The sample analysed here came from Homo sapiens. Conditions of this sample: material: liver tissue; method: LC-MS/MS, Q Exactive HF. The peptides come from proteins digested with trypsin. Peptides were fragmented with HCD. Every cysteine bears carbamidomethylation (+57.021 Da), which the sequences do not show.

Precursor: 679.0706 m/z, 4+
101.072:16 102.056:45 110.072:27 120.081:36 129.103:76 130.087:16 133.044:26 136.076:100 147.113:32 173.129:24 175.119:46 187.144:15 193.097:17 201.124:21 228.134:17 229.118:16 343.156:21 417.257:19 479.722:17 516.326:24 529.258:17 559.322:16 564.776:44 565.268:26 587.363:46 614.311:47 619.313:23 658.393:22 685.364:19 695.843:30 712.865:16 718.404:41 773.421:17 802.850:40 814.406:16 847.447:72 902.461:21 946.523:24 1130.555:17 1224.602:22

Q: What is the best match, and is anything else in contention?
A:
  KLRGDDEEGECSIDYVEMAVNKR [secure, 99%]

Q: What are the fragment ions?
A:
imm E	102.056
imm C(cam)	133.044
imm Y	136.076
int. SI-CO	173.129
y1	175.119
int. SI	201.124
int. ID	229.118
y3	417.257
y4	516.326
y5	587.363
b6	685.364
y12(2+)	712.865
y6	718.404
b14(2+)	802.850
b7	814.406
y7	847.447
y8	946.523
y10	1224.602